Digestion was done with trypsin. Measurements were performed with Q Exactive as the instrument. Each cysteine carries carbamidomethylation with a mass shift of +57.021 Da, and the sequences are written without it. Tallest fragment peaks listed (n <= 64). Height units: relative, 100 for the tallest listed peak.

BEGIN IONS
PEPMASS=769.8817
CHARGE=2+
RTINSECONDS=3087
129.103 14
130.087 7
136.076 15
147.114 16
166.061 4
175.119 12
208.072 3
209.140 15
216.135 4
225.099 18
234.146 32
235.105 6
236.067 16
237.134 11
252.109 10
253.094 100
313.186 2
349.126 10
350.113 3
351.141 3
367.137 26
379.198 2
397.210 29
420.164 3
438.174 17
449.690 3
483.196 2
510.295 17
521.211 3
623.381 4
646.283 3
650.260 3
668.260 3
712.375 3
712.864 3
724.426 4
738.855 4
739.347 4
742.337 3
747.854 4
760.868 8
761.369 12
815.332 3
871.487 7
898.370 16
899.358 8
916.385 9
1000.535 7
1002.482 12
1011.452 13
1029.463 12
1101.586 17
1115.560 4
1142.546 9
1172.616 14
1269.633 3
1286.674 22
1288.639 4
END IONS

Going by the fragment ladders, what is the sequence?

In neutral form, the 2+ precursor at m/z 769.8817 has a mass of 1537.749 Da.

y ions in order from the C-terminus, measured from water plus a proton (19.018):
y1 147.114: +128.096 = K
y2 234.146: +87.032 = S
y3 397.210: +163.064 = Y
y4 510.295: +113.085 = L/I
y5 623.381: +113.086 = L/I
y6 724.426: +101.045 = T
y7 871.487: +147.061 = F
y8 1000.535: +129.048 = E
y9 1101.586: +101.051 = T
y10 1172.616: +71.030 = A
y11 1286.674: +114.058 = N
Final y -> MH+: 252.08 = tentatively D + H, order unknown

b ions, from the N-terminus, starting at a proton (1.007):
b2 253.094: +252.087 = tentatively D + H, order unknown
b3 367.137: +114.043 = N
b4 438.174: +71.037 = A
b6 668.260: +230.086 = tentatively E + T, order unknown
b7 815.332: +147.072 = F
b8 916.385: +101.053 = T
b9 1029.463: +113.078 = L/I
b10 1142.546: +113.083 = L/I
Last b -> MH+ - H2O (whole peptide): 378.20 = an unresolved gap

Partial sequence: [252.087]NATEFTLLYSK. Read L as L or I.

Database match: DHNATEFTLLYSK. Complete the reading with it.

252.087 = DH (calculated 252.086)
The peptide's calculated mass is 1537.741 Da.

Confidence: 0.99
Marked peaks: 129.10 = y1-H2O; 130.09 = y1-NH3; 136.08 = imm. Y; 147.11 = y1; 216.14 = y2-H2O; 225.10 = a2; 234.15 = y2; 252.11 = HN internal; 253.09 = b2; 349.13 = b3-H2O; 350.11 = b3-NH3; 367.14 = b3; 379.20 = y3-H2O; 397.21 = y3; 420.16 = b4-H2O; 438.17 = b4; 449.69 = b8-H2O++; 510.30 = y4; 521.21 = b5-H2O; 623.38 = y5; 650.26 = b6-H2O; 668.26 = b6; 712.38 = y12++; 724.43 = y6; 760.87 = precursor-H2O++; 761.37 = precursor-NH3++; 815.33 = b7; 871.49 = y7; 898.37 = b8-H2O; 899.36 = b8-NH3; 916.39 = b8; 1000.54 = y8; 1011.45 = b9-H2O; 1029.46 = b9; 1101.59 = y9; 1142.55 = b10; 1172.62 = y10; 1269.63 = y11-NH3; 1286.67 = y11